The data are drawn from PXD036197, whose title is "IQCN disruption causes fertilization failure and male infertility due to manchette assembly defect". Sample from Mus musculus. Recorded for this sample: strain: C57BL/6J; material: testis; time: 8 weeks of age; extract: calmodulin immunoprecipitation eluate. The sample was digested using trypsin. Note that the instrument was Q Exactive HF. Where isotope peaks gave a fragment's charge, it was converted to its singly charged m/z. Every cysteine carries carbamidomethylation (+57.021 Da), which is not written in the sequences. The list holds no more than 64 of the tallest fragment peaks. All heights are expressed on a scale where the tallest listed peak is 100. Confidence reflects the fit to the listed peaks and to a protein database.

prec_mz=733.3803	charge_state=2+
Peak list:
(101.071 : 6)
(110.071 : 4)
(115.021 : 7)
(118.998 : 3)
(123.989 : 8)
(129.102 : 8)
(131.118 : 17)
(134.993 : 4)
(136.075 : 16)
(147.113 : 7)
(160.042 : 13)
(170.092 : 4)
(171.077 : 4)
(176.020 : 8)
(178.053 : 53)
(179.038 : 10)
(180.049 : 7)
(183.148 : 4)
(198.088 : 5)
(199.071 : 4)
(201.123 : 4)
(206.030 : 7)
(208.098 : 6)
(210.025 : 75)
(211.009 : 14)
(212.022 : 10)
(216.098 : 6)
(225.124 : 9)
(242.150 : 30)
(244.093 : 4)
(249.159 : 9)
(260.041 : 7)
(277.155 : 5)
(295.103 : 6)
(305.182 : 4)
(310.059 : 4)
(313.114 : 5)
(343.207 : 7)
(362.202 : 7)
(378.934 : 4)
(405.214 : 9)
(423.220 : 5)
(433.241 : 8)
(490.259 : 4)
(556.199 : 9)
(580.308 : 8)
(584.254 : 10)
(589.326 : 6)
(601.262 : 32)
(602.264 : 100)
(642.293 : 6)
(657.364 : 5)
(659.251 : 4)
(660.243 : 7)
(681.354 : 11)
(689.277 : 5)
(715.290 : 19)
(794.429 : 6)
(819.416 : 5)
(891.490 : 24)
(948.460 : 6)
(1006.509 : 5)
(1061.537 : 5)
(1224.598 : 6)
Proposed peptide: LQYLETEVQSAGK (near certain)
PTMs: none
Calculated monoisotopic mass: 1464.7460 Da
Share of listed intensity explained: 17%
Bonds covered: 8 of 12
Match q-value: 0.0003
Annotated peaks: 101.071 Q immonium, 129.102 y1-H2O, 136.075 Y immonium, 147.113 y1, 225.124 b2-NH3, 242.150 b2, 362.202 y4, 405.214 b3, 490.259 y5, 589.326 y6, 819.416 y8, 948.460 y9, 1061.537 y10, 1224.598 y11